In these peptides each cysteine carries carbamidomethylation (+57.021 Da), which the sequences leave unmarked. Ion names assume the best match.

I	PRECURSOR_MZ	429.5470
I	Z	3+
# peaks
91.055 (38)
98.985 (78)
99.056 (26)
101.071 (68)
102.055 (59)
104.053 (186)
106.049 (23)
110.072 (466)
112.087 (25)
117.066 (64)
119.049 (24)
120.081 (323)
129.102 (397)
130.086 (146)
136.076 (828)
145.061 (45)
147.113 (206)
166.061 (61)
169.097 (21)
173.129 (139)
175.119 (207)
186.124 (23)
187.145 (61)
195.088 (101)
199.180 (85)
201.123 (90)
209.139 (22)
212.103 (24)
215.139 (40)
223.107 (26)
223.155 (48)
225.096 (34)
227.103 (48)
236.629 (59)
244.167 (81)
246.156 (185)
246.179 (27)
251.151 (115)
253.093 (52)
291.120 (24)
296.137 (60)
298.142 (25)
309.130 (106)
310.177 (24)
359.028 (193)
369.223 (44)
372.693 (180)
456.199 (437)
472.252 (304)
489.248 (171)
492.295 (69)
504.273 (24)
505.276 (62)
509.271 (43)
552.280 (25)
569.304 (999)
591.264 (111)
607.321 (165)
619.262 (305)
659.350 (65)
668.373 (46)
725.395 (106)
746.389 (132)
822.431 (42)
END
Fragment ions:
m/z 175.119: y_1
m/z 246.156: y_2
m/z 472.252: y_4
m/z 236.629: y_4(2+)
m/z 569.304: y_5
m/z 668.373: y_6
m/z 195.088: b_2
m/z 309.130: b_3
m/z 456.199: b_4
m/z 619.262: b_5
m/z 552.280: y_5-NH3
m/z 291.120: b_3-H2O
m/z 591.264: a_5
m/z 227.103: internal PE
m/z 298.142: internal PEA
m/z 102.055: immonium E
m/z 110.072: immonium H
m/z 112.087: immonium R-NH3
m/z 120.081: immonium F
m/z 136.076: immonium Y
Leading candidate: HGNFYVPPEAR (confident)
Modified residues: none
Elemental formula: C59H83N17O16
Monoisotopic mass: 1285.6204 Da
Error: -0.9 ppm
Intensity explained: 56%
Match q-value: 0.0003
Source protein: Large ribosomal subunit protein uL30 (NEMVEDRAFT_v1g245394, A7SHY5)
Location: 75-85
Species: Nematostella vectensis
Precursor neutral mass: 1285.619 Da
Order taken from the database: H1-G2, P8-E9

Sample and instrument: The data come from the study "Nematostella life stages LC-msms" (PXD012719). Sample species: Nematostella vectensis. Proteolysis was carried out with trypsin. These spectra were measured on Q Exactive. The peak lists were processed by MaxQuant, which moves fragments of known charge to their 1+ m/z.